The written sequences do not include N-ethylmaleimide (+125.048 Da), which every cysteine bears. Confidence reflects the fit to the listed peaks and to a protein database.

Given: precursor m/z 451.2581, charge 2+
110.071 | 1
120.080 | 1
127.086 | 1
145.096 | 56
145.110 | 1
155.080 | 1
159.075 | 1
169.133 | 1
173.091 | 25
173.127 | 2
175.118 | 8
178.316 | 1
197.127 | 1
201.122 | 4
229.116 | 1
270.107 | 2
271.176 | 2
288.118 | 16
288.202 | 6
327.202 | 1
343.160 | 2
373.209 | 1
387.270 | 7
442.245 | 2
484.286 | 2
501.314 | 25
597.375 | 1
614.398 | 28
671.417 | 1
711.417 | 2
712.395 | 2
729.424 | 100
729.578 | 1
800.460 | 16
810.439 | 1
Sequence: TADLNVLR - secure
Mods: none
Chemical formula: C38H68N12O13
Precursor mass error: -1.4 ppm
Matched intensity: 94%
Bond coverage: 7 of 7
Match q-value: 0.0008
Order not fixed by the main ion series: none
Annotated peaks:
110.071 | 1 <?>
120.080 | 1 <?>
127.086 | 1 <?>
145.096 | 56 <a2>
145.110 | 1 <?>
155.080 | 1 <b2-H2O>
159.075 | 1 <?>
169.133 | 1 <?>
173.091 | 25 <b2>
173.127 | 2 <?>
175.118 | 8 <y1>
178.316 | 1 <?>
197.127 | 1 <?>
201.122 | 4 <internal-DL-CO>
229.116 | 1 <internal-DL>
270.107 | 2 <b3-H2O>
271.176 | 2 <y2-NH3>
288.118 | 16 <b3>
288.202 | 6 <y2>
327.202 | 1 <internal-LNV>
343.160 | 2 <internal-DLN>
373.209 | 1 <?>
387.270 | 7 <y3>
442.245 | 2 <?>
484.286 | 2 <y4-NH3>
501.314 | 25 <y4>
597.375 | 1 <y5-NH3>
614.398 | 28 <y5>
671.417 | 1 <?>
711.417 | 2 <y6-H2O>
712.395 | 2 <y6-NH3>
729.424 | 100 <y6>
729.578 | 1 <?>
800.460 | 16 <y7>
810.439 | 1 <?>

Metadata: Organisms in this study: Yarrowia lipolytica and Rhodotorula toruloides. The sample was digested using trypsin. Fragmentation = HCD.